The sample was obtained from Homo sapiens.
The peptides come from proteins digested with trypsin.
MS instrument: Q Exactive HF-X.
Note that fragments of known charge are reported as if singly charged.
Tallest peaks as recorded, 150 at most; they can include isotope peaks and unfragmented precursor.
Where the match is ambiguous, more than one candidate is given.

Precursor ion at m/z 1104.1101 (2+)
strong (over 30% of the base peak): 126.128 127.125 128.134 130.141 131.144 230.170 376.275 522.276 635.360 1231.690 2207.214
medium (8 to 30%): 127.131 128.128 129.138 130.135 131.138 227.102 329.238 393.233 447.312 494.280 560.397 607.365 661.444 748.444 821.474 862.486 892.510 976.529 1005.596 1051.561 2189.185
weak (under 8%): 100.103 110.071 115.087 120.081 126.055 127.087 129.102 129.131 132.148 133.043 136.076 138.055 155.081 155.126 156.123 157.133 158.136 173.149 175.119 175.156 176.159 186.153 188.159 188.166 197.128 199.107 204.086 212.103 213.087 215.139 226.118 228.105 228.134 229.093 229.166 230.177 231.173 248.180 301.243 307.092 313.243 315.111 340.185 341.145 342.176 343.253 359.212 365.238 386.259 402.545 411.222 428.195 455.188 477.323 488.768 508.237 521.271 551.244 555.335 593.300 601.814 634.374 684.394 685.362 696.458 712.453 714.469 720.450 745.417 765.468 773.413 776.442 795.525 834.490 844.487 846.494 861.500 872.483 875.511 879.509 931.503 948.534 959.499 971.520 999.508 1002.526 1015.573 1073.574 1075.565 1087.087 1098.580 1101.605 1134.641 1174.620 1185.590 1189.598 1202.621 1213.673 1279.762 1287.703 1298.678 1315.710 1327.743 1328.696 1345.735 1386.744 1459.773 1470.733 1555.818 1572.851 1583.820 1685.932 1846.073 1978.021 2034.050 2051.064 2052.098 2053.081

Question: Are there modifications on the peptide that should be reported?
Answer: Yes. Present: a TMT 6/10/11-plex tag on the N-terminus, carbamidomethylation on C11 and a TMT 6/10/11-plex tag on K15.

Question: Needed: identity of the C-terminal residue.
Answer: It is lysine (K).

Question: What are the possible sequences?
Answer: [+229.1629]-YEILNNPELAC[+57.0215]TLAK[+229.1629] - firm, 99%

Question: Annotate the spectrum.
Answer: [(376.275, "y1"), (447.312, "y2"), (560.397, "y3"), (661.444, "y4"), (821.474, "y5"), (892.510, "y6"), (1005.596, "y7"), (1134.641, "y8"), (1231.690, "y9"), (1345.735, "y10"), (1459.773, "y11"), (1572.851, "y12"), (1685.932, "y13"), (393.233, "b1"), (522.276, "b2"), (635.360, "b3"), (748.444, "b4"), (862.486, "b5"), (976.529, "b6"), (1073.574, "b7"), (1202.621, "b8"), (1315.710, "b9"), (1386.744, "b10"), (1213.673, "y9-H2O"), (1328.696, "y10-NH3"), (959.499, "b6-NH3"), (1185.590, "b8-NH3"), (1298.678, "b9-NH3"), (365.238, "a1"), (494.280, "a2"), (607.365, "a3"), (720.450, "a4"), (834.490, "a5"), (948.534, "a6"), (2207.214, "precursor"), (197.128, "int TL-H2O"), (199.107, "int PE-CO"), (212.103, "int NP"), (215.139, "int TL"), (227.102, "int PE"), (228.134, "int LN"), (229.093, "int NN"), (340.185, "int PEL"), (341.145, "int NPE"), (342.176, "int LNN"), (411.222, "int PELA"), (455.188, "int NNPE"), (133.043, "Imm-C(cam)"), (136.076, "Imm-Y"), (230.170, "tag ion"), (126.128, "reporter"), (127.125, "reporter"), (127.131, "reporter"), (128.128, "reporter"), (128.134, "reporter"), (129.131, "reporter"), (129.138, "reporter"), (130.135, "reporter"), (130.141, "reporter"), (131.138, "reporter"), (131.144, "reporter"), (132.148, "reporter iso1"), (228.105, "int PE iso1"), (231.173, "tag ion iso1")]

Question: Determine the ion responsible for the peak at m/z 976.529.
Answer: It is b6 at m/z 976.529: the first 6 residues (YEILNN), charge 1+.

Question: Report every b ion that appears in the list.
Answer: b1, b2, b3, b4, b5, b6, b7, b8, b9 and b10.